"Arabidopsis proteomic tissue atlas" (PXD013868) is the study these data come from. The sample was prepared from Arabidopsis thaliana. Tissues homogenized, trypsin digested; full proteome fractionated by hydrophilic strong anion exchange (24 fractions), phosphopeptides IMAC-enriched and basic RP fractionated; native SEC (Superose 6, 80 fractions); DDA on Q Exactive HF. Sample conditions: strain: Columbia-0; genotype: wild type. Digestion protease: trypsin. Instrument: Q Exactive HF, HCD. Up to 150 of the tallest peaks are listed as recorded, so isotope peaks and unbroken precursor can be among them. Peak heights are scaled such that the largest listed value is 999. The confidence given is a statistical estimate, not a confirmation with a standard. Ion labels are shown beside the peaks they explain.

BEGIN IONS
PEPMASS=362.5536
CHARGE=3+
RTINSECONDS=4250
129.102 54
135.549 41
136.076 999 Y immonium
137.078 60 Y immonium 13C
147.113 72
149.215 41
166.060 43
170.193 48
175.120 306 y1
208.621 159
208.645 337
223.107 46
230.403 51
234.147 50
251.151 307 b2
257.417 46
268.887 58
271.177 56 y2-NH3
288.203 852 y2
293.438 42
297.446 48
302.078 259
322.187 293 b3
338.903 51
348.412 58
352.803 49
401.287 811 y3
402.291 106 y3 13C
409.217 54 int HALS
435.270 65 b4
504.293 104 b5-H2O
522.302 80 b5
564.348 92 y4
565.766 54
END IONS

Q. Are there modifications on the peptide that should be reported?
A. No, nothing to report.

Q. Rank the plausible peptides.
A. LHALSYLIR
Chance of being right: 0.99
Not ruled out: none

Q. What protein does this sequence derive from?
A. 26S proteasome non-ATPase regulatory subunit 1 homolog B (RPN2B, Q9MAT0), residues 25 to 33 (other genes whose proteins hold it: 2).

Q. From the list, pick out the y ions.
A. y1, y2, y3 and y4.